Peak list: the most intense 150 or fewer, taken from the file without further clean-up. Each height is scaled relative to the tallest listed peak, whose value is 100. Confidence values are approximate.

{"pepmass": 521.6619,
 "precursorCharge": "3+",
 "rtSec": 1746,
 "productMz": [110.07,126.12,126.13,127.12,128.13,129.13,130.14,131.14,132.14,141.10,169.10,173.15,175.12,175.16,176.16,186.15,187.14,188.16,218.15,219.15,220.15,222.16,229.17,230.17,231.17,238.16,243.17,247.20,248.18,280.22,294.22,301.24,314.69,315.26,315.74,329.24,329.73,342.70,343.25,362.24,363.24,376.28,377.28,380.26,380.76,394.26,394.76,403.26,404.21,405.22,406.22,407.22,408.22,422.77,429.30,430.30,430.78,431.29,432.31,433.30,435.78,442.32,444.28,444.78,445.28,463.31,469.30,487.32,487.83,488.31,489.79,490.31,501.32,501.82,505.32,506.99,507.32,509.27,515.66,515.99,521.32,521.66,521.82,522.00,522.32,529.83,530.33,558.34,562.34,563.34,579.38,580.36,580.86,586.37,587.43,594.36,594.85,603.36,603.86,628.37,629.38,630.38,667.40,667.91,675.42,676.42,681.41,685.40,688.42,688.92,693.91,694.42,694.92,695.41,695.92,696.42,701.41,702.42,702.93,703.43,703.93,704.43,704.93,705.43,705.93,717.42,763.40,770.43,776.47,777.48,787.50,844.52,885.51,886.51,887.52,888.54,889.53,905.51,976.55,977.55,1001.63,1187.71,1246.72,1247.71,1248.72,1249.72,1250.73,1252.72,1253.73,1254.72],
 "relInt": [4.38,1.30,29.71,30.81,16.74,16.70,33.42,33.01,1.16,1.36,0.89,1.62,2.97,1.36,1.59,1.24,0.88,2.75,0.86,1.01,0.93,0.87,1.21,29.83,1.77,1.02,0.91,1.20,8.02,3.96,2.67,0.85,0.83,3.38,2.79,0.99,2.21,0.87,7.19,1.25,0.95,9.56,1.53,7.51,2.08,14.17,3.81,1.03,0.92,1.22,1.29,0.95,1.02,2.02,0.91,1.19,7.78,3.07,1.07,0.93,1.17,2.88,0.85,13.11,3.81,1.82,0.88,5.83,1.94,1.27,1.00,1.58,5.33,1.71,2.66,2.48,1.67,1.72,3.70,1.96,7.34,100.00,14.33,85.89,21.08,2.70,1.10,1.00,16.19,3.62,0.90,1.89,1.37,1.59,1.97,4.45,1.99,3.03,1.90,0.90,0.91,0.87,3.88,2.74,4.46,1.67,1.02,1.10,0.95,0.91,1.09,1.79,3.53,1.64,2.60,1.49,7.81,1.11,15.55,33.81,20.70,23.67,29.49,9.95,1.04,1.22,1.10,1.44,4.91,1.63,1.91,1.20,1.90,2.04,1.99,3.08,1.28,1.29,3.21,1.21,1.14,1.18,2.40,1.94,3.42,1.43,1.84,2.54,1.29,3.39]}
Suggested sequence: [TMT6plex]-K[TMT6plex]AETIGEK[TMT6plex]
Confidence: high
Chemical formula: C61[13C]12H126N13[15N]3O20; Theoretical neutral mass: 1561.9648 Da; Precursor error: -0.6 ppm; Backbone bonds with an ion: 7 of 7; Source protein: High mobility group protein HMGI-C (Hmga2, P52927); Protein's organism: Mus musculus; Precursor neutral mass: 1561.964 Da; Order taken from the database: none
Matched peaks: 376.28 is y1 | 505.32 is y2 | 562.34 is y3 | 675.42 is y4 | 776.47 is y5 | 905.51 is y6 | 976.55 is y7 | 587.43 is b1 | 294.22 is b1^2 | 329.73 is b2^2 | 787.50 is b3 | 394.26 is b3^2 | 444.78 is b4^2 | 501.32 is b5^2 | 529.83 is b6^2 | 1187.71 is b7 | 594.36 is b7^2 | 435.78 is b4-18^2 | 515.66 is p-18^3 | 521.66 is p^3 | 230.17 is intact tag | 126.12 is reporter | 126.13 is reporter | 127.12 is reporter | 128.13 is reporter | 129.13 is reporter | 130.14 is reporter | 131.14 is reporter | 132.14 is reporter 13C | 231.17 is intact tag 13C | 377.28 is y1 13C | 394.76 is b3^2 13C | 445.28 is b4^2 13C | 501.82 is b5^2 13C | 515.99 is p-18^3 13C | 522.00 is p^3 13C | 530.33 is b6^2 13C | 563.34 is y3 13C | 676.42 is y4 13C | 777.48 is y5 13C | 977.55 is y7 13C

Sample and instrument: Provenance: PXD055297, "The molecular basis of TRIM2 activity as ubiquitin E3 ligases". Organisms in this study: Homo sapiens and Mus musculus. Digestion enzyme: trypsin. Frag. method: HCD.